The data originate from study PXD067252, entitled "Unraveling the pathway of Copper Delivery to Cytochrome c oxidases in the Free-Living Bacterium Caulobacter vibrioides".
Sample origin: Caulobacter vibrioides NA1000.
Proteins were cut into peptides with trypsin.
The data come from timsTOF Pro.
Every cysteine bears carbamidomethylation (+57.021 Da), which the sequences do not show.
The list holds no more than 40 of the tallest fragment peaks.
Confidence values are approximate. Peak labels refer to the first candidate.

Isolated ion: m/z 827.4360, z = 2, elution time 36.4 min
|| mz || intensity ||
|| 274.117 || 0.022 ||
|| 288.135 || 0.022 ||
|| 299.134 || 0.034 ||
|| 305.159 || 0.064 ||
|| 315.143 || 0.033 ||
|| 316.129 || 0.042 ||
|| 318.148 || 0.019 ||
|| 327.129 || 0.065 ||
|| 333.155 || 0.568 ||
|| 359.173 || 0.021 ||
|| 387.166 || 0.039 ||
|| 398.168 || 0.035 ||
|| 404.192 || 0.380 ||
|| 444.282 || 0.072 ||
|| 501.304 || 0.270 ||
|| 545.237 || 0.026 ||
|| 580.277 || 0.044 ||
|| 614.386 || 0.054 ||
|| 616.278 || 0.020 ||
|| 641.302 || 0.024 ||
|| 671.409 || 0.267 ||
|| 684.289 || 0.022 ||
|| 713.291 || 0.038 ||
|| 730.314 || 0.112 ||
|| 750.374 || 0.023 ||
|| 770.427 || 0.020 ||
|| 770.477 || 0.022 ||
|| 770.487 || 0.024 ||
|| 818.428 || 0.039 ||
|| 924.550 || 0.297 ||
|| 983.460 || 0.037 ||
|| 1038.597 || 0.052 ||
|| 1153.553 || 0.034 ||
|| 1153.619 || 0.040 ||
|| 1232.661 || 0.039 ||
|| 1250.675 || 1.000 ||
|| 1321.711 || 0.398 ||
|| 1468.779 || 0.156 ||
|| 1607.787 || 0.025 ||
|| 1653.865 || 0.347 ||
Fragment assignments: y4 (444.282), y5 +G (501.304), y6 +I (614.386), y7 +G (671.409), y8 +V (770.477), y10 +PG (924.550), y11 +N (1038.597), y12 +D (1153.619), y13 +P (1250.675), y14 +A (1321.711), y15 +F (1468.779), b3 +NAF (333.155), b4 +A (404.192), b6 +PD (616.278), b7 +N (730.314), b10 +PGV (983.460), b12 +GI (1153.553), y13-H2O (1232.661), b3-H2O (315.143), b3-NH3 (316.129), b4-NH3 (387.166), b7-NH3 (713.291), a3 (305.159), parent-H2O++ (818.428), parent (1653.865), int PDN (327.129), int APDN (398.168)
Best match: NAFAPDNPGVGIGPISK, firm, 99%
Error: +3.2 ppm; Backbone bonds with an ion: 11 of 16; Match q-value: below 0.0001; From protein: Ribonuclease, CafA family (CCNA_02426, A0A0H3C9R2); Organism: Caulobacter vibrioides